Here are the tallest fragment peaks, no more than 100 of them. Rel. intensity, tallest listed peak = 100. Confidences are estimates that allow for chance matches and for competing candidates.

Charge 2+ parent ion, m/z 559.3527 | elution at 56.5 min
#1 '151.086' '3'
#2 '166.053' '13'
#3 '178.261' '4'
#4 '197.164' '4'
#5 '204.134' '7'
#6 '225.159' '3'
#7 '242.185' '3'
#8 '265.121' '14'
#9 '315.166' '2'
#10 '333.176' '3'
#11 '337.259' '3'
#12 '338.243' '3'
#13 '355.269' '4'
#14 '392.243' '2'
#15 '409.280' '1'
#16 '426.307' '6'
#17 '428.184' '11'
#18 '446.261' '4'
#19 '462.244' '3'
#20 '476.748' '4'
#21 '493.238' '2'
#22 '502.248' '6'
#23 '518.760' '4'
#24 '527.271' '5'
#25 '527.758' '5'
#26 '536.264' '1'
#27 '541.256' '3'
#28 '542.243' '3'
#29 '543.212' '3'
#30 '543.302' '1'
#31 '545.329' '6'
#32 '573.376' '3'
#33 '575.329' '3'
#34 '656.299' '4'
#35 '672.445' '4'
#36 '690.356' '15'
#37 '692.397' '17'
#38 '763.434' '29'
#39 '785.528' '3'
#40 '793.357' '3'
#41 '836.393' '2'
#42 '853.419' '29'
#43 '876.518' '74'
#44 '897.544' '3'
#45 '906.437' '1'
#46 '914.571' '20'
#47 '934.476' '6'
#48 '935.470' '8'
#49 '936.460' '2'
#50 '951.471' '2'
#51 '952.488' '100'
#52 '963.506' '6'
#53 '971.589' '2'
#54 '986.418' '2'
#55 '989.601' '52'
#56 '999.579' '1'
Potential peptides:
- KIIAFVLEGK: 99%
Modifications: none
Calculated mass: 1116.6907 Da
Mass error: +0.1 ppm
Explained intensity: 47%
Species: Homo sapiens
Annotation:
  876.518 y8
  989.601 y9
  763.434 y7
  914.571 b8
  692.397 y6
  204.134 y2
  545.329 y5
  426.307 b4
  355.269 b3
  672.445 b6
  446.261 y4
  785.528 b7
  225.159 b2-NH3
  333.176 y3
  897.544 b8-NH3
  573.376 b5
  338.243 b3-NH3
  337.259 b3-H2O
  242.185 b2
  971.589 b9
  315.166 y3-H2O
  409.280 b4-NH3

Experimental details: The origin of the sample is Homo sapiens. Recorded for this sample: material: brain tumor tissue; clinical group: medulloblastoma; extract: HLA class I immunoprecipitation (W6/32). No enzymatic digestion preceded the measurement of these peptides. Spectra were acquired by CID fragmentation; the instrument was Orbitrap Fusion Lumos.